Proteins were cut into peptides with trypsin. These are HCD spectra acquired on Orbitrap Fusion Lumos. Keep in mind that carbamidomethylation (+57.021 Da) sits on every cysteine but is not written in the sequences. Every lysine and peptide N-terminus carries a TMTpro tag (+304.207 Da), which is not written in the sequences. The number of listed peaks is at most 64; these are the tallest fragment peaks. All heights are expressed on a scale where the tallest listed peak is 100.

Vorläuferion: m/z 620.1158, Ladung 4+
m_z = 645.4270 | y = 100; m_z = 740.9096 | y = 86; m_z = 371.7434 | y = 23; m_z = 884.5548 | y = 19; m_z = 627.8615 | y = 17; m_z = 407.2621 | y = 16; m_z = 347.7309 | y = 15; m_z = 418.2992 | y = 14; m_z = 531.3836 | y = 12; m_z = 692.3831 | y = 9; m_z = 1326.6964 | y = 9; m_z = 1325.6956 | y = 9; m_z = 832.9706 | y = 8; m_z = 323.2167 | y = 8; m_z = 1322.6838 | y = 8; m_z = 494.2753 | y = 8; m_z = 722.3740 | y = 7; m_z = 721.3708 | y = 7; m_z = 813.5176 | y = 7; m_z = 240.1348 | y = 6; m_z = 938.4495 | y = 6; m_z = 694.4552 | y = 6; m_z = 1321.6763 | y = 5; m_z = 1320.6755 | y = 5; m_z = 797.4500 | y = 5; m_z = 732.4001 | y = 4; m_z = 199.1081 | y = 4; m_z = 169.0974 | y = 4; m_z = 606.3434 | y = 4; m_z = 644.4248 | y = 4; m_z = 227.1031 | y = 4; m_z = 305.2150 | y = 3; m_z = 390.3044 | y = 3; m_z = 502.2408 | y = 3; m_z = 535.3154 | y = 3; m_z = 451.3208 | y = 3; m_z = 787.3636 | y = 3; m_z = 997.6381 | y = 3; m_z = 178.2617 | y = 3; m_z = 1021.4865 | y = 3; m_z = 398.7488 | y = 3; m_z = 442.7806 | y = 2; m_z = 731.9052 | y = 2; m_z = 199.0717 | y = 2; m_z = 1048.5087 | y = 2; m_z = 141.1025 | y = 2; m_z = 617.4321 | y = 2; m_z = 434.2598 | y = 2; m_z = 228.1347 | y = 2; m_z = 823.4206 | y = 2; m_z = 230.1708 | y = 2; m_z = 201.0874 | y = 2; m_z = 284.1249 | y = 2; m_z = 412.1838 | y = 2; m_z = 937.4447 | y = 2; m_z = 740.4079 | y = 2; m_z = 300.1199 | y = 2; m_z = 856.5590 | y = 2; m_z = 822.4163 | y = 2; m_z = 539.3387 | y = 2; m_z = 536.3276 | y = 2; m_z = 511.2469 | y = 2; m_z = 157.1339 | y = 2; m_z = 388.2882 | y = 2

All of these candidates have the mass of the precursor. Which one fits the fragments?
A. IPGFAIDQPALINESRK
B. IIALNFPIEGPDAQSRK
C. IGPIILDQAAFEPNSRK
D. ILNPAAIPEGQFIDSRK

D. Matches among the b and y ions: 4 for A, 5 for B, 4 for C and 16 for D.

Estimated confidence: confident, 99%
Annotated peaks: int PA-CO at 141.1025; int PA at 169.0974; int PE-CO at 199.1081; int PE at 227.1031; int LN at 228.1347; int PAA at 240.1348; int PEG at 284.1249; intact tag at 305.2150; y3++ at 347.7309; a1 at 390.3044; int PEGQ at 412.1838; b1 at 418.2992; y1 at 451.3208; y10+++ at 494.2753; b2 at 531.3836; y6++ at 535.3154; a3 at 617.4321; y8++ at 627.8615; b3 at 645.4270; y9++ at 692.3831; y3 at 694.4552; y10-H2O++ at 731.9052; y10-NH3++ at 732.4001; y10++ at 740.9096; y11++ at 797.4500; b5 at 813.5176; y12++ at 832.9706; a6 at 856.5590; b6 at 884.5548; b7 at 997.6381